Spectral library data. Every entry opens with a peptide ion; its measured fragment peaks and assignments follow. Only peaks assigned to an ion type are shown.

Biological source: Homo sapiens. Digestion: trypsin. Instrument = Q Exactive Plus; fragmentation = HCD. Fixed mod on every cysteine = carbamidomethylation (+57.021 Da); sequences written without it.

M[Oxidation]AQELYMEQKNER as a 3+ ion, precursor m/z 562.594
136.0756, 61 <Imm-Y>
175.1185, 100 <y1>
191.0849, 74 <a2>
219.0790, 31 <b2>
283.1421, 28 <b3-CH4SO>
418.2052, 57 <y3>
541.2589, 57 <parent-CH4SO+++>
546.2983, 68 <y4>
549.2581, 70 <y8++>
661.8025, 30 <y10-NH3++>
670.3200, 45 <y10++>
670.8244, 54 <y10++ iso1>
674.3605, 68 <y5>
725.8423, 60 <y11-NH3++>
726.3447, 81 <y11-NH3++ iso1>
734.3489, 35 <y11++>
734.8500, 43 <y11++ iso1>
803.4026, 77 <y6>
819.3741, 33 <b7-CH4SO>
934.4470, 61 <y7>
1097.5004, 57 <y8>
ID confidence: firm, 99%